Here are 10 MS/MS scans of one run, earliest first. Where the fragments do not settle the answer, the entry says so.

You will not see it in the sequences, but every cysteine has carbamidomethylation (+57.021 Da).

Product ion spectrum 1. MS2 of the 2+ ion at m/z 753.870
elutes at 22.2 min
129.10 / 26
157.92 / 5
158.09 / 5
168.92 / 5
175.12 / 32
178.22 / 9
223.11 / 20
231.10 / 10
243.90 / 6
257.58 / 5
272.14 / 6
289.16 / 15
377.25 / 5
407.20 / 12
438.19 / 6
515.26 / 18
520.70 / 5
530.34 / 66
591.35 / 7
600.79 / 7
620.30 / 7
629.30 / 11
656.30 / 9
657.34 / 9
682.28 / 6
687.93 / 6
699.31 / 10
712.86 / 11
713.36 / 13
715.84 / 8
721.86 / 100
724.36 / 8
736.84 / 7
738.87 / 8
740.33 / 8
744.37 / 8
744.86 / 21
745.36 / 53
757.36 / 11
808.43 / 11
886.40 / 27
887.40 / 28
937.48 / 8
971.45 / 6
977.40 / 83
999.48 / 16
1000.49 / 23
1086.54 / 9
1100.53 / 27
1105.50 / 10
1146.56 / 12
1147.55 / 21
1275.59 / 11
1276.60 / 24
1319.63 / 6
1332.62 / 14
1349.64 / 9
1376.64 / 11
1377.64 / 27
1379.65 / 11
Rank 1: SYRYEYDKLNR, near certain, 99%
Observed mass: 1505.725 Da
Stretches of unproven order: S1-R3, Y6-D7
Fragment ions:
158.09 y1-NH3
175.12 y1
223.11 a2
272.14 y2-NH3
289.16 y2
407.20 b3
530.34 y4
600.79 b9-H2O++
620.30 y9-NH3++
682.28 b5-NH3
699.31 b5
744.86 prec-H2O++
745.36 prec-NH3++
808.43 y6
937.48 y7
977.40 b7
1100.53 y8
1105.50 b8
1332.62 b10
Further peaks fit a co-eluting peptide: KTEFIEQNPENR/2 at m/z 752.87, with y4 515.26, y5 629.30, y6 757.36, y7 886.40, y8 999.48, y9 1146.56, y10 1275.59, y11 1376.64

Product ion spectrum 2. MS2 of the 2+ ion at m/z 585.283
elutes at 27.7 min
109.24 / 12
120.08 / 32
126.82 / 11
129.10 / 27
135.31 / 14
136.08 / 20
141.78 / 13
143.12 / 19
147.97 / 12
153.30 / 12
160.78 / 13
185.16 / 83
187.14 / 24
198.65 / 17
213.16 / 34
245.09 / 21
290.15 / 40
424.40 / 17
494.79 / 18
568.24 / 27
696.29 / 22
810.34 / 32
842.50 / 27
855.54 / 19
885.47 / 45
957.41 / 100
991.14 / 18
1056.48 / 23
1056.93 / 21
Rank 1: IVFNQYDDR, near certain, 99%
Source protein: YD repeat protein (Fjoh_2667, A5FDH9)
Observed mass: 1168.551 Da
Stretches of unproven order: Y6-D7, D8-R9
Fragment ions:
120.08 imm(F)
136.08 imm(Y)
185.16 a2
213.16 b2
290.15 y2
568.24 y4
696.29 y5
810.34 y6
957.41 y7
1056.48 y8

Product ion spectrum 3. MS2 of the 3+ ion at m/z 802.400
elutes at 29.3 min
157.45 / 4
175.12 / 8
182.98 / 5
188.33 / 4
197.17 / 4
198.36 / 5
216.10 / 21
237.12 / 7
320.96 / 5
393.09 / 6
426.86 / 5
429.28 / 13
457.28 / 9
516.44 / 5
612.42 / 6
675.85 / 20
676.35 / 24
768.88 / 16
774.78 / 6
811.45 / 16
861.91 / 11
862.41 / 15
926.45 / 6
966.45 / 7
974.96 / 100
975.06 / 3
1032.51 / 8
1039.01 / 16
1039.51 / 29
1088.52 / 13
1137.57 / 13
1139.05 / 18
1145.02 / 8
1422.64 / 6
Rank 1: KTNIPEADADGRPNDFVGVYAR, very likely, 90%
Source protein: Uncharacterized protein (Fjoh_2059, A5FI83)
Observed mass: 2404.178 Da
Stretches of unproven order: N3-I4, P5-E6, A7-D8, A9-D10, G11-R12, P13-D15, F16-A21
Fragment ions:
175.12 y1
216.10 int TN
429.28 a4
457.28 b4
675.85 y12++
676.35 y12++ 13C
768.88 y14++
811.45 y7
861.91 y16++
862.41 b16-H2O++
966.45 y18-NH3++
974.96 y18++
1088.52 y20++
1137.57 y10
1139.05 y21++

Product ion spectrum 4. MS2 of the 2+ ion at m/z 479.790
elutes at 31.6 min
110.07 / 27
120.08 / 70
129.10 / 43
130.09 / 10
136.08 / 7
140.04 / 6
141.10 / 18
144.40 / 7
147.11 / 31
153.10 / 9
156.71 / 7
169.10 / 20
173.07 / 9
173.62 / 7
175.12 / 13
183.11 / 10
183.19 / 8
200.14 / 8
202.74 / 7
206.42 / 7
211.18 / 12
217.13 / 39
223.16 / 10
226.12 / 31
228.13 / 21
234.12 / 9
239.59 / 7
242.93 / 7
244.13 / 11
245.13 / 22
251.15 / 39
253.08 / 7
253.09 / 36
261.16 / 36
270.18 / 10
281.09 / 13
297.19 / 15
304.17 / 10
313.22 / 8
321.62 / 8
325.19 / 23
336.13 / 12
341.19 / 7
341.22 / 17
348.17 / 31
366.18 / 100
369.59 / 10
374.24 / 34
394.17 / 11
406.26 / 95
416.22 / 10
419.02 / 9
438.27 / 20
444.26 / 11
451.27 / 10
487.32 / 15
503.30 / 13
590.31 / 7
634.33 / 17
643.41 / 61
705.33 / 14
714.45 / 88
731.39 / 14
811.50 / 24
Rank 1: FPAGVILNK, near certain, 99%
Source protein: Nickel-dependent hydrogenase, large subunit (Fjoh_3907, A5FD05)
Observed mass: 957.565 Da
Stretches of unproven order: G4-V5
Fragment ions:
120.08 imm(F)
129.10 y1-H2O
130.09 y1-NH3
141.10 int PA-CO
147.11 y1
169.10 int PA
200.14 int LN-CO
217.13 a2
226.12 int PAG
228.13 int LN
244.13 y2-NH3
245.13 b2
261.16 y2
270.18 int GVI
325.19 int PAGV
341.22 int ILN
374.24 y3
406.26 y8++
438.27 int PAGVI
487.32 y4
643.41 y6
714.45 y7
811.50 y8

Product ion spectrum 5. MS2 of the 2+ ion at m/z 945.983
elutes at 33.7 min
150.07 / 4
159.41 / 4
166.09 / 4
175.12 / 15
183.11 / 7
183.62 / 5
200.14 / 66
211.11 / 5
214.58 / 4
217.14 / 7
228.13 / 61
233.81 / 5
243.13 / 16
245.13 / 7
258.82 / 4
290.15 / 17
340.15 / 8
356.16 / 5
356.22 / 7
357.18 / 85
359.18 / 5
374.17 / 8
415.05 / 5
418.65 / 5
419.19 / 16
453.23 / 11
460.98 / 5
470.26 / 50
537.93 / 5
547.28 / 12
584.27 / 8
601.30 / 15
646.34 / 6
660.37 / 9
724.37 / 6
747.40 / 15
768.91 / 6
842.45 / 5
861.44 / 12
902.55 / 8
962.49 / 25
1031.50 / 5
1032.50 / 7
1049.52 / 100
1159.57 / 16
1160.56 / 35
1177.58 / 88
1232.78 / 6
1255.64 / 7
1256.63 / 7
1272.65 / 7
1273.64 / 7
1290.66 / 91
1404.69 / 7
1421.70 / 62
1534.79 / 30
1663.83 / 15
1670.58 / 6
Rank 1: NIELMLQSTNSLKEDR, near certain, 99%
Source protein: Hypothetical lipoprotein (Fjoh_1436, A5FJZ6)
Observed mass: 1889.951 Da
Stretches of unproven order: N1-I2
Fragment ions:
175.12 y1
200.14 a2
211.11 b2-NH3
217.14 int LM-CO
228.13 b2
243.13 int IE
245.13 int LM
290.15 y2
340.15 b3-NH3
356.16 int ELM-H2O
356.22 int IEL
357.18 b3
374.17 int ELM
419.19 y3
453.23 b4-NH3
470.26 b4
547.28 y4
584.27 b5-NH3
601.30 b5
660.37 y5
747.40 y6
861.44 y7
962.49 y8
1032.50 y9-NH3
1049.52 y9
1159.57 y10-H2O
1160.56 y10-NH3
1177.58 y10
1272.65 y11-H2O
1273.64 y11-NH3
1290.66 y11
1404.69 y12-NH3
1421.70 y12
1534.79 y13
1663.83 y14

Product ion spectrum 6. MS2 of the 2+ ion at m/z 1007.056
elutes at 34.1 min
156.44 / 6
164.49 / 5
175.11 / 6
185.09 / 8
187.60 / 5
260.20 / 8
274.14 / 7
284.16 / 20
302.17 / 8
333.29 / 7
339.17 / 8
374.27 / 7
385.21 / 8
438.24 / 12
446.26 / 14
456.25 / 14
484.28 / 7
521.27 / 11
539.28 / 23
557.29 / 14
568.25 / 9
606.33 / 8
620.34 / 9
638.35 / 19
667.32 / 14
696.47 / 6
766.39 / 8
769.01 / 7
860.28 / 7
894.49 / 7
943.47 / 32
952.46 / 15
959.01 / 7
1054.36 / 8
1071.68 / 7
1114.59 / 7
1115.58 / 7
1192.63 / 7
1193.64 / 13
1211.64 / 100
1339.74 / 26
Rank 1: TTVTATVKPPCVNVVGEIK, very likely, 90%
Source protein: Two component regulator three Y domain protein (Fjoh_0602, A5FMD2)
Observed mass: 2012.097 Da
Stretches of unproven order: T1-V3, T4-V7, P10-V15, G16-E17, I18-K19
Fragment ions:
175.11 a2
185.09 b2-H2O
260.20 y2
274.14 int TAT
284.16 b3-H2O
302.17 b3
385.21 b4-H2O
446.26 y4
456.25 b5-H2O
557.29 b6-H2O
568.25 int PPCVN
606.33 y11++
667.32 int PPCVNV
1114.59 y10
1193.64 y11-H2O
1211.64 y11
1339.74 y12

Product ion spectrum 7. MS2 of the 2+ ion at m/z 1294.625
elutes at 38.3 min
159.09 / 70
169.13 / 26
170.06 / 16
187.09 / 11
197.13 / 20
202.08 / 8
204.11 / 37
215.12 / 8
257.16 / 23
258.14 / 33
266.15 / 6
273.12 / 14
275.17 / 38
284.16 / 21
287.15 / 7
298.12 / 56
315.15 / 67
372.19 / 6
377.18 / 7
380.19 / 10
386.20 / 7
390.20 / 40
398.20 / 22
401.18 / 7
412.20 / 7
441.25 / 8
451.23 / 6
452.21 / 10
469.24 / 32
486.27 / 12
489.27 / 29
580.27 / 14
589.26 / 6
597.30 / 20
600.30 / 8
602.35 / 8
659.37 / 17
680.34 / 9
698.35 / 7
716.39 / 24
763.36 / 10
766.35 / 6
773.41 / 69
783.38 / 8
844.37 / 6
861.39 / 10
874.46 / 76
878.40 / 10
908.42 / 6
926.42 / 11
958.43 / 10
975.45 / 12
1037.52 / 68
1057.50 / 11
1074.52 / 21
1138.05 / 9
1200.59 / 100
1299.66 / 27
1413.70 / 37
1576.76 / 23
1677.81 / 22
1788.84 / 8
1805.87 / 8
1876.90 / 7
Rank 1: WQPVSNAQTYNVYYTGGGLVDQK, near certain, 99%
Source protein: Candidate pectin or pectate lyase (Fjoh_1231, A5FKK5)
Observed mass: 2587.235 Da
Stretches of unproven order: W1-Q2, V4-N6, Q22-K23
Fragment ions:
159.09 imm(W)
169.13 int PV-CO
197.13 int PV
202.08 int SN
257.16 y2-H2O
258.14 y2-NH3
266.15 int PVS-H2O
273.12 int SNA
275.17 y2
284.16 int PVS
287.15 a2
298.12 b2-NH3
315.15 b2
372.19 y3-H2O
377.18 int YNV
390.20 y3
398.20 int PVSN
401.18 int SNAQ
412.20 b3
469.24 int PVSNA
489.27 y4
597.30 int PVSNAQ
602.35 y5
659.37 y6
698.35 y13-H2O++
716.39 y7
766.35 b7-NH3
773.41 y8
783.38 b7
874.46 y9
1037.52 y10
1200.59 y11
1299.66 y12
1413.70 y13
1576.76 y14
1677.81 y15
1788.84 y16-NH3
1805.87 y16
1876.90 y17

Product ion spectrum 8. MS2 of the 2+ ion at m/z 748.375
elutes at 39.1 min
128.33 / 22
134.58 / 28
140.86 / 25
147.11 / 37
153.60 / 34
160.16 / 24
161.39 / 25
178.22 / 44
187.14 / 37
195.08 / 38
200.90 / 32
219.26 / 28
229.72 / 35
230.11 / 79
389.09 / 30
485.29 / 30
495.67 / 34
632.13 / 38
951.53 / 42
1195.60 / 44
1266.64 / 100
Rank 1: TQADEYASAWLLK, very likely, 90%
Source protein: Uncharacterized protein (Fjoh_0601, A5FMD1)
Observed mass: 1494.735 Da
Stretches of unproven order: T1-Q2, D4-E5, Y6-L12
Fragment ions:
147.11 y1
230.11 b2
951.53 y8
1195.60 y10
1266.64 y11

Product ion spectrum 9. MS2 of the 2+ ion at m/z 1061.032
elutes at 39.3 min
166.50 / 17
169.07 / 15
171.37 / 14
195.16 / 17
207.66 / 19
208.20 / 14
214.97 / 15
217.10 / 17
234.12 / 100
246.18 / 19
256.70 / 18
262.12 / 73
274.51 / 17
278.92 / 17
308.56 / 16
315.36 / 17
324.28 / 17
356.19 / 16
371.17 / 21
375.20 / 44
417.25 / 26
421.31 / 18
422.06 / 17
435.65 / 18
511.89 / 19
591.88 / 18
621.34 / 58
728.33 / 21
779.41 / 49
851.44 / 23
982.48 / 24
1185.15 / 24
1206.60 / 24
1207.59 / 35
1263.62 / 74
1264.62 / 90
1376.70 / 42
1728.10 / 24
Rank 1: NFINQQLGPQMASAGFGNVK, very likely, 90%
Source protein: Candidate beta-glycosidase glycoside hydrolase family 5 (Fjoh_1905, A5FIN0)
Observed mass: 2120.049 Da
Stretches of unproven order: N1-F2, N4-Q6, P9-A12, S13-A14, G15-F16, G17-N18, V19-K20
Fragment ions:
234.12 a2
246.18 y2
262.12 b2
356.19 int INQ
371.17 int NQQ
375.20 b3
417.25 y4
621.34 y6
728.33 b6-NH3
779.41 y8
1206.60 y12
1263.62 y13
1264.62 y13 13C
1376.70 y14

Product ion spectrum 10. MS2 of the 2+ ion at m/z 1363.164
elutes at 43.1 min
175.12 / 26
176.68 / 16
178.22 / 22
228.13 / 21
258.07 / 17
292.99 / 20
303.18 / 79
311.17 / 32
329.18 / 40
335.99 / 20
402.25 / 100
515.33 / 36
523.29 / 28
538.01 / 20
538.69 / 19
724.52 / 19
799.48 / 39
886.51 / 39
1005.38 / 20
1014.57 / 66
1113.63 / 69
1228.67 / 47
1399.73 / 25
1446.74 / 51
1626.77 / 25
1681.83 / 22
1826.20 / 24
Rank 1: LNTLNGWTEAYSM[Oxidation]DVQSGNLIVAGR, likely, 80%; alternatively LNTLNGW[Oxidation]TEAYSMDVQSGNLIVAGR, long shot, 10%
The peaks do not settle the modification site.
Source protein: Hypothetical lipoprotein (Fjoh_4803, A5FAG0)
Observed mass: 2724.313 Da
Fragment ions (best match):
175.12 y1
228.13 b2
303.18 y3
311.17 b3-H2O
329.18 b3
402.25 y4
515.33 y5
799.48 y8
886.51 y9
1014.57 y10
1113.63 y11
1228.67 y12

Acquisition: Organism(s): Flavobacterium johnsoniae UW101. Digestion was done with trypsin. Instrument = Orbitrap Fusion Lumos.